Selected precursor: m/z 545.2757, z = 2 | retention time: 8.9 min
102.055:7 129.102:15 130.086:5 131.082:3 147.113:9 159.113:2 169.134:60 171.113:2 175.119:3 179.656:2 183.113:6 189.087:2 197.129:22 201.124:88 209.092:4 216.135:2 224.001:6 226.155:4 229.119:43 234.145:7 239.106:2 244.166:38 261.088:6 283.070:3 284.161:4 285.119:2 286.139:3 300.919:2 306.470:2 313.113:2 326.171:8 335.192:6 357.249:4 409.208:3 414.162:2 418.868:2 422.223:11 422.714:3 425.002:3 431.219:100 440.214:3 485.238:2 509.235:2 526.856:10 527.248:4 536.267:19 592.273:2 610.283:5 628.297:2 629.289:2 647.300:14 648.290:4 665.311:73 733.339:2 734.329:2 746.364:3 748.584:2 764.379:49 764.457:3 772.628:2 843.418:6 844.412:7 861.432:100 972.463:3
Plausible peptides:
- VEPVENSTSK [high]
Modifications: none
Formula: C45H76N12O19
Calculated mass: 1088.5350 Da
Precursor error: +1.7 ppm
Share of listed intensity explained: 82%
Bond coverage: 8 of 9
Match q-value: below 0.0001
Measured neutral mass: 1088.537 Da
Order not fixed by the main ion series: V1-E2
Peak annotations: 102.055 -> E immonium; 129.102 -> y1-H2O; 130.086 -> y1-NH3; 147.113 -> y1; 169.134 -> int(PV-CO); 189.087 -> int(ST); 197.129 -> int(PV); 201.124 -> a2; 216.135 -> y2-H2O; 229.119 -> b2; 234.145 -> y2; 326.171 -> b3; 335.192 -> y3; 422.223 -> y4; 431.219 -> y8++; 440.214 -> int(PVEN); 527.248 -> int(PVENS); 536.267 -> y5; 628.297 -> int(PVENST); 647.300 -> y6-H2O; 648.290 -> y6-NH3; 665.311 -> y6; 746.364 -> y7-H2O; 764.379 -> y7; 843.418 -> y8-H2O; 844.412 -> y8-NH3; 861.432 -> y8; 972.463 -> y9-H2O

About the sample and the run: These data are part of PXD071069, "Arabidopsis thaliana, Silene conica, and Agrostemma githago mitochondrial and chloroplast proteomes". The study asks how loss of mitochondrial tRNA and ribosomal protein genes has reshaped the mitochondrial translation machinery, by comparing proteomes of purified mitochondria, purified chloroplasts and total leaf tissue across flowering plants with different mitochondrial gene content. Two biological replicates were taken per species and sample type. This subset holds the Arabidopsis thaliana purified chloroplast replicates. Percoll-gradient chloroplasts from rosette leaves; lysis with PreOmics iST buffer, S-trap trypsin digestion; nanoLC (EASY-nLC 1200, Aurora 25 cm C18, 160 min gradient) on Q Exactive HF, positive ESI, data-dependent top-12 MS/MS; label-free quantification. enzyme=trypsin. Acquired on Q Exactive HF with HCD.